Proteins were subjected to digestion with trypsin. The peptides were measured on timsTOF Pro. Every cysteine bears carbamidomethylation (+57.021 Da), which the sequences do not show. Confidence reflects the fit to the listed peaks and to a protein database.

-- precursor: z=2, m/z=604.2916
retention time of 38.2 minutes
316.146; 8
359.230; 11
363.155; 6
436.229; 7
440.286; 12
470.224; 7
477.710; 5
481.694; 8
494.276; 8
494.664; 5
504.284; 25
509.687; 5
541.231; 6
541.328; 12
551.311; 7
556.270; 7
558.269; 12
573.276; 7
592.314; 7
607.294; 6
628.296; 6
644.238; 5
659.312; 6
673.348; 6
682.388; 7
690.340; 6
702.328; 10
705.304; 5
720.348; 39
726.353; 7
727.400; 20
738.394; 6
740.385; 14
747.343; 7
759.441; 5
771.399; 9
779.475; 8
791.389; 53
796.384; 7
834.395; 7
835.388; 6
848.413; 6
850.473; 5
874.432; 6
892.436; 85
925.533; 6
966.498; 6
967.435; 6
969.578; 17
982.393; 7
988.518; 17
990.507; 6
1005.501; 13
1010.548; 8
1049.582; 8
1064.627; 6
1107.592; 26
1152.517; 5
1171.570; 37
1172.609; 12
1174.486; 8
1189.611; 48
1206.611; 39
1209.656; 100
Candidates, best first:
1. DSLTADTPM[Oxidation]IK	90%
PTMs: oxidation on M9 | Chemical formula: C50H86N12O20S | Intensity explained: 29% | Order taken from the database: D1-S2, D6-T7, P8-K11
Assignments: y4 (504.28) | y6 (720.35) | y7 (791.39) | y8 (892.44) | y9 (1005.50) | b3 (316.15) | y4-CH4SO (440.29) | y5-CH4SO (541.33) | y8-H2O (874.43) | b5-H2O (470.22)